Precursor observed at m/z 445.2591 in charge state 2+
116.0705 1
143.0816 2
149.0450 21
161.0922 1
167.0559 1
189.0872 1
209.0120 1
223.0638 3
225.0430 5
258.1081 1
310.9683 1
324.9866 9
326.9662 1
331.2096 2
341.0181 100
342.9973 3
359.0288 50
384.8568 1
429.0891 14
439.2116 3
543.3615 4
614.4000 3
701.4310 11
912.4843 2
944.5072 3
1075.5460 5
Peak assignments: y3 = 331.2096, y5 = 543.3615, y6 = 614.4000, y7 = 701.4310, b2 = 189.0872, b3-H2O = 258.1081, a2 = 161.0922
Proposed sequence: STSAVIGVR
Probability correct: 0.90
Mods: none; Theoretical neutral mass: 888.5029 Da; Precursor mass error: +0.9 ppm; Intensity explained: 9%; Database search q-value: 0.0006; Source protein: Inositol hexakisphosphate kinase 2 (IP6K2, Q9UHH9); Location: 247-255; Measured neutral mass: 888.504 Da; Order not shown by the fragments: S1-T2, V5-I6, G7-R9

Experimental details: The analysed material came from Homo sapiens. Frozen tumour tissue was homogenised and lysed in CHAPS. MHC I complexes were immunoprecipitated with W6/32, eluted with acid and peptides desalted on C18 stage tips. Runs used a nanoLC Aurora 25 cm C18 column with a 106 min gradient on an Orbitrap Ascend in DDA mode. Sample conditions: material: primary tumor tissue (colon); clinical group: colorectal adenocarcinoma; extract: HLA class I peptides (W6/32 immunoprecipitation). Measurement was carried out with no protease digestion. The measurements were made on Orbitrap Ascend.